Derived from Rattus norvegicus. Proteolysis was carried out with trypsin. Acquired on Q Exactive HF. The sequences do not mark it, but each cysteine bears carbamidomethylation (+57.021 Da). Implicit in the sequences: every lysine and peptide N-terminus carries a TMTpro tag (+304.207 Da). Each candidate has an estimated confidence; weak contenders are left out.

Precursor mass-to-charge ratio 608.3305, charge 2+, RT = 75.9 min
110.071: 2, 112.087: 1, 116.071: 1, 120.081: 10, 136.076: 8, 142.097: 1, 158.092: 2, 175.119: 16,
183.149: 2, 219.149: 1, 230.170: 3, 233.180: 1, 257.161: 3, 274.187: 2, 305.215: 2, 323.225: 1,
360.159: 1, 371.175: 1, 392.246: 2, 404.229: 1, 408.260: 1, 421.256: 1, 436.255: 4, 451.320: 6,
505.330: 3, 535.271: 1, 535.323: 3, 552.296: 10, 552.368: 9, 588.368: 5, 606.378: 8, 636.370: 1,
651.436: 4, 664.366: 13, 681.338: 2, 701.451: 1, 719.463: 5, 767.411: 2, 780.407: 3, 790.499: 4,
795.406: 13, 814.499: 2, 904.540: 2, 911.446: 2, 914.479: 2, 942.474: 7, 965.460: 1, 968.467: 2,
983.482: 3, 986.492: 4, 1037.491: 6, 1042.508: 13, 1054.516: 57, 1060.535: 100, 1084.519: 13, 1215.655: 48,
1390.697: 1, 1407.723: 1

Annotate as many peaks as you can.
1215.655 = precursor | 175.119 = y(1) | 664.366 = b(3) | 795.406 = b(4) | 552.296 = y(4) | 120.081 = F immonium | 942.474 = b(5) | 436.255 = b(1) | 780.407 = y(6) | 535.323 = b(2) | 257.161 = y(2)-NH3 | 914.479 = a(5) | 305.215 = cleaved tag | 158.092 = y(1)-NH3 | 681.338 = y(5) | 767.411 = a(4) | 274.187 = y(2) | 360.159 = internal VEM | 404.229 = y(3)-NH3 | 421.256 = y(3) | 408.260 = a(1) | 636.370 = a(3) | 535.271 = y(4)-NH3 | 112.087 = R-NH3 immonium

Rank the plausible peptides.
MVEMFVR (99%)

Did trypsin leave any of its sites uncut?
Missed sites: 0.

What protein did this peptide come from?
BRISC and BRCA1-A complex member 1 (Babam1, Q5XIJ6), residues 132 to 138 (other genes whose proteins hold it: 1).